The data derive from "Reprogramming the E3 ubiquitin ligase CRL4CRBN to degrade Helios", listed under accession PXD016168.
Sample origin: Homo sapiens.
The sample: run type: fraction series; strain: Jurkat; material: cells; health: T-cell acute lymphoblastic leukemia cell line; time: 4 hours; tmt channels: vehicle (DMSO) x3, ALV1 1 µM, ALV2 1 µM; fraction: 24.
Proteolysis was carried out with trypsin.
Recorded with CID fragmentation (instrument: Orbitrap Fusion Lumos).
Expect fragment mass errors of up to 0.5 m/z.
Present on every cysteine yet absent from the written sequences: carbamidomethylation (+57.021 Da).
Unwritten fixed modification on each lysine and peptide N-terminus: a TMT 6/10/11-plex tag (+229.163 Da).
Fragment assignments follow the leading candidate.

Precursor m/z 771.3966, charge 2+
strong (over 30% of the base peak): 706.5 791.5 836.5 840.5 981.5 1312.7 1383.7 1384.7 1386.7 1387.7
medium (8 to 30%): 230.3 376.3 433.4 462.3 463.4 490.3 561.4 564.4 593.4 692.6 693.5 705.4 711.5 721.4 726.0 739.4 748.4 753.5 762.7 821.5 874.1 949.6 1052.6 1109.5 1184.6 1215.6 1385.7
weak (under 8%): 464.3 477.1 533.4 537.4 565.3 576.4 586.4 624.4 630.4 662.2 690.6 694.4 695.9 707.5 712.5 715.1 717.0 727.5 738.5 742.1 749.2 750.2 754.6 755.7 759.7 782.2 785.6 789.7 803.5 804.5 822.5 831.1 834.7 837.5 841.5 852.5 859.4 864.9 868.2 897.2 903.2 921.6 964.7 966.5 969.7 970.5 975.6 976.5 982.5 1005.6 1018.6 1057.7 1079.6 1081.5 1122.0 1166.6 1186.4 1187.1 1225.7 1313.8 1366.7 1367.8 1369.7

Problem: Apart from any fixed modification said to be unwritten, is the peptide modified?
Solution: None.

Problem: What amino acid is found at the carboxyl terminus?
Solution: K, lysine.

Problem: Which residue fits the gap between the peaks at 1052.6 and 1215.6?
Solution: Gap: 163.0 | Match: tyrosine (Y) | Residue mass: 163.1

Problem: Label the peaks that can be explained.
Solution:
376.3	y1
433.4	y2
462.3	a2
490.3	b2
533.4	a3
561.4	b3
576.4	y3-NH3
593.4	y3
706.5	y4
707.5	y4 iso1
721.4	b4
762.7	precursor-H2O(2+)
803.5	y5-H2O
821.5	y5
822.5	y5 iso1
836.5	b5
837.5	b5 iso1
921.6	a6
949.6	b6
981.5	y6
982.5	y6 iso1
1052.6	y7
1081.5	a7
1109.5	b7
1166.6	b8
1215.6	y8

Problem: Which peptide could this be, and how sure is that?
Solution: PYACDICGK 95%; PYACEVCGK 5%

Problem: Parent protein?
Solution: Zinc finger protein ubi-d4 (DPF2, Q92785), residues 208 to 216.

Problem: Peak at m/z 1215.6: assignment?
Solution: m/z 1215.6 = y8; the last 8 residues (YACDICGK), charge 1+.

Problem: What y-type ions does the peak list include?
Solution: y1, y2, y3, y4, y5, y6, y7 and y8.

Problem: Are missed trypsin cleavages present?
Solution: None were missed.